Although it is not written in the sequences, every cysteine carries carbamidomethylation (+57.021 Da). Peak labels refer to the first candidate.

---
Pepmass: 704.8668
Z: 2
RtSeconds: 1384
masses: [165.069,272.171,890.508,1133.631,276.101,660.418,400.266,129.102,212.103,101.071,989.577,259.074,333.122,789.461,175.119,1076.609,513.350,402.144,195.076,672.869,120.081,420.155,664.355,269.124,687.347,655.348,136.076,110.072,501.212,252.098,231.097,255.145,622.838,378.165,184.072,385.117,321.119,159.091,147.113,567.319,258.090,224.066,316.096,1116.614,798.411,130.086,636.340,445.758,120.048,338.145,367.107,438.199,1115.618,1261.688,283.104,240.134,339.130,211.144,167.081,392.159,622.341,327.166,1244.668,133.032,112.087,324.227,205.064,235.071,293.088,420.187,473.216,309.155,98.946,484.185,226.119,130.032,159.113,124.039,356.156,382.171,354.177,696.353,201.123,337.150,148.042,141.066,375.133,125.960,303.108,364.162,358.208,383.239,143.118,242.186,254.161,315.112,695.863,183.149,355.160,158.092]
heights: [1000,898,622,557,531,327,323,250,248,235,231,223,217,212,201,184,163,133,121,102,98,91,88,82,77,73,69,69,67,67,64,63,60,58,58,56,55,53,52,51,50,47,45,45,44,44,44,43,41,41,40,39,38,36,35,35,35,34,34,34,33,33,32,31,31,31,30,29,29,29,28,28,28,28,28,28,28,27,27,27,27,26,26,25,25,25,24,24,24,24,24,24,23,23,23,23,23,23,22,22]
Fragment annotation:
* 101.071 = Q immonium
* 112.087 = R-NH3 immonium
* 120.048 = a1
* 120.081 = F immonium
* 158.092 = y1-NH3
* 175.119 = y1
* 201.123 = VT internal
* 212.103 = b2-CH4SO
* 231.097 = TE internal
* 242.186 = LK internal
* 254.161 = y2-H2O
* 255.145 = y2-NH3
* 258.090 = b2-H2O
* 259.074 = b2-NH3
* 269.124 = b3-CH4SO
* 272.171 = y2
* 276.101 = b2
* 315.112 = b3-H2O
* 316.096 = b3-NH3
* 333.122 = b3
* 356.156 = b4-CH4SO
* 378.165 = TEF internal
* 383.239 = y3-NH3
* 392.159 = a4
* 400.266 = y3
* 402.144 = b4-H2O
* 420.155 = b4
* 445.758 = y7++
* 501.212 = b5-H2O
* 513.350 = y4
* 567.319 = y10++
* 622.341 = y11-H2O++
* 622.838 = y11-NH3++
* 660.418 = y5
* 672.869 = precursor-CH4SO++
* 695.863 = precursor-H2O++
* 696.353 = precursor-NH3++
* 789.461 = y6
* 890.508 = y7
* 989.577 = y8
* 1076.609 = y9
* 1115.618 = y10-H2O
* 1116.614 = y10-H2O isotope
* 1133.631 = y10
* 1244.668 = y11-NH3
* 1261.688 = y11
Best candidate: M(+15.99)QGSVTEFLKPR, probability 99%
PTMs: oxidation on M1
Molecular formula: C61H101N17O19S
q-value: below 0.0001
Species: Aliivibrio salmonicida
Precursor neutral mass: 1407.719 Da

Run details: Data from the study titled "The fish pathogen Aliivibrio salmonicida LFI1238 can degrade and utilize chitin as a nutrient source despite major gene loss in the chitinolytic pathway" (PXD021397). Sample organism: Aliivibrio salmonicida LFI1238. Sample details: strain: LFI1238; medium: minimal medium with 1% beta-chitin as sole carbon source; time: mid-exponential phase. Cleavage enzyme: trypsin. The peptide ions were fragmented by HCD; the mass spectrometer was Q Exactive.